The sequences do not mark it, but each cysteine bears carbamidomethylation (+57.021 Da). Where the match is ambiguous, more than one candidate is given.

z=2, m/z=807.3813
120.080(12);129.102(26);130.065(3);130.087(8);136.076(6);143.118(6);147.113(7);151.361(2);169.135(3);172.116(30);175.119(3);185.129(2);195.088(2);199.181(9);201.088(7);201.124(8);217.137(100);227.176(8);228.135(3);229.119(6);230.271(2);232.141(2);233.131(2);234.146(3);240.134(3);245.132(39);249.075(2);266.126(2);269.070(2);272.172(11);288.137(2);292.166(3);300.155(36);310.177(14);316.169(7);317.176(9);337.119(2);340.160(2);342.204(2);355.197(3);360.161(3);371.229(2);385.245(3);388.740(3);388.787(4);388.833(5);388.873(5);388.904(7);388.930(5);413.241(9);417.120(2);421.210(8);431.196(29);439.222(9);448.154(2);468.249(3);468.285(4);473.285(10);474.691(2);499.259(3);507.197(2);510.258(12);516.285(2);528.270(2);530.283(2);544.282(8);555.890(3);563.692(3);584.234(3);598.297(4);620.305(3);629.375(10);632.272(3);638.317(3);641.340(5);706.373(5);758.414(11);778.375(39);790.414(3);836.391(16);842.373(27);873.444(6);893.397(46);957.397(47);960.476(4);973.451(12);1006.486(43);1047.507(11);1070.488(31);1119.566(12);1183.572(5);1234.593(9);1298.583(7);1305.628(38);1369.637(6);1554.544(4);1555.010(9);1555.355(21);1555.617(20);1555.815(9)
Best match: MIADLLN(+0.98)GM(+15.99)QAEYK - 99%
Calculated monoisotopic mass: 1612.7477 Da
Bonds covered: 11 of 13
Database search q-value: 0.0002
From protein: Pyridine nucleotide-disulfide oxidoreductase (FUT82_17000, A0A0B7GSM5)
Assignments: 147.113 = y(1) | 310.177 = y(2) | 439.222 = y(3) | 510.258 = y(4) | 638.317 = y(5) | 842.373 = y(7) | 957.397 = y(8) | 1070.488 = y(9) | 1183.572 = y(10) | 1298.583 = y(11) | 1369.637 = y(12) | 245.132 = b(2) | 316.169 = b(3) | 431.196 = b(4) | 544.282 = b(5) | 129.102 = y(1)-H2O | 130.087 = y(1)-NH3 | 292.166 = y(2)-H2O | 421.210 = y(3)-H2O | 620.305 = y(5)-H2O | 778.375 = y(7)-CH4SO | 893.397 = y(8)-CH4SO | 1006.486 = y(9)-CH4SO | 1119.566 = y(10)-CH4SO | 1234.593 = y(11)-CH4SO | 1305.628 = y(12)-CH4SO | 217.137 = a(2) | 516.285 = a(5) | 300.155 = int IAD | 342.204 = int DLL | 413.241 = int IADL | 448.154 = int N(+0.98)GM(+15.99)Q | 136.076 = imm Y

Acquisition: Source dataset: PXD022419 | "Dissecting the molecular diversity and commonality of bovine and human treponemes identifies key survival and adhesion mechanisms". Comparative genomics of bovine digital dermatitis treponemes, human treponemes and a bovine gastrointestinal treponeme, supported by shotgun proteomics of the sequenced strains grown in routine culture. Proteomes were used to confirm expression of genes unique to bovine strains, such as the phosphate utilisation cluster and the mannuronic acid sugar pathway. Conditions of this sample: organism: Treponema phagedenis; material: cell pellet. Digestion: trypsin. MS instrument: Q Exactive.